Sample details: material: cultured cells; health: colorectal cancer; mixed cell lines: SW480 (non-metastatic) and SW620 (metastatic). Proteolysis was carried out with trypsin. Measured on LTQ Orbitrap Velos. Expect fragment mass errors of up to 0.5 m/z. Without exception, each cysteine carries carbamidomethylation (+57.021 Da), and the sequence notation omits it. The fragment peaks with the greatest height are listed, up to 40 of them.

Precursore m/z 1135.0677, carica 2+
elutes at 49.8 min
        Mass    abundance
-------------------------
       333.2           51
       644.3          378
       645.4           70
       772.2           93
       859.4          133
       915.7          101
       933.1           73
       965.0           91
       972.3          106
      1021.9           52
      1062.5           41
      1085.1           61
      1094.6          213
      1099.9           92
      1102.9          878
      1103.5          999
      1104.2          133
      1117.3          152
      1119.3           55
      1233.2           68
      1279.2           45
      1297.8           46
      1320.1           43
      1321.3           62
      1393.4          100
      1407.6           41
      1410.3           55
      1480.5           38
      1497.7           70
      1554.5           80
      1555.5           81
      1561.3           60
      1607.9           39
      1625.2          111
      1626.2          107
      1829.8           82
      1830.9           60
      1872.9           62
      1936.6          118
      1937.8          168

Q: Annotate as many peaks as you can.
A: y6+ 644.3 | b18+ isotope 1937.8 | y8+ 859.4 | b18+ 1936.6 | y9+ 972.3 | y16++ 915.7 | b13-NH3+ 1393.4 | y7+ 772.2 | y17++ 965.0 | y16+ 1829.8 | y14+ isotope 1555.5 | y14+ 1554.5 | b14+ 1497.7 | y6+ isotope 645.4 | y16+ isotope 1830.9 | y10+ 1119.3 | b13+ 1410.3 | y18++ 1021.9 | y3+ 333.2 | b12-H2O+ 1279.2 | y13+ 1407.6 | b14-NH3+ 1480.5

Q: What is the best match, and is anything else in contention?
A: GAVLVCDM[+15.9949]SSNFLSKPVDVSK (confidence 99%)